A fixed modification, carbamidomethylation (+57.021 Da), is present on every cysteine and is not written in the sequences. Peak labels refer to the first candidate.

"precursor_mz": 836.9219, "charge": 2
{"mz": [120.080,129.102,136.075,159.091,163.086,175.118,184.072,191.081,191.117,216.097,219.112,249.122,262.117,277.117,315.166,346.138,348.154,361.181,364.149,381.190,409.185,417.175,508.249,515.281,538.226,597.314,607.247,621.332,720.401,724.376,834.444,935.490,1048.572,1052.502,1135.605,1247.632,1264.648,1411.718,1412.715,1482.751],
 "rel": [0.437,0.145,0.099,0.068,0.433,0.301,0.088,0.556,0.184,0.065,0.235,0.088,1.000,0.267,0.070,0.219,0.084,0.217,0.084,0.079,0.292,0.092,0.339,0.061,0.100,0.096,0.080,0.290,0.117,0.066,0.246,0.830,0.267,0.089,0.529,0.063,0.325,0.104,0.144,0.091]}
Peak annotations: Imm-F (120.080) | a1 (163.086) | y1 (175.118) | b1 (191.081) | internal-AF-CO (191.117) | internal-TN (216.097) | internal-AF (219.112) | internal-FE-CO (249.122) | b2 (262.117) | internal-FE (277.117) | internal-TNV (315.166) | internal-FES-H2O (346.138) | internal-AFE (348.154) | y3 (361.181) | internal-FES (364.149) | a3 (381.190) | b3 (409.185) | y4 (508.249) | b4 (538.226) | b5-H2O (607.247) | y5 (621.332) | y6 (720.401) | y7 (834.444) | y8 (935.490) | y9 (1048.572) | b9 (1052.502) | y10 (1135.605) | y11 (1264.648) | y12 (1411.718) | y12 iso1 (1412.715) | y13 (1482.751)
Candidates, best first: {"[Carbamyl]-FAFESITNVIFGER": "very high"}
Mods: carbamylation on the N-terminus
Mass error: +2.1 ppm
Intensity explained: 91%
Bond coverage: 12 of 13
Species: Homo sapiens
Measured neutral mass: 1671.829 Da
Stretches of unproven order: G12-E13

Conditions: This one is from Homo sapiens. Conditions of this sample: clinical group: histologically normal; time: fetal; material: testis; extract: basic reversed-phase peptide fractionation; method: basic reversed-phase fractionation, LTQ Orbitrap Elite; fraction: 07. Digestion enzyme: trypsin. MS2 fragmentation method: HCD.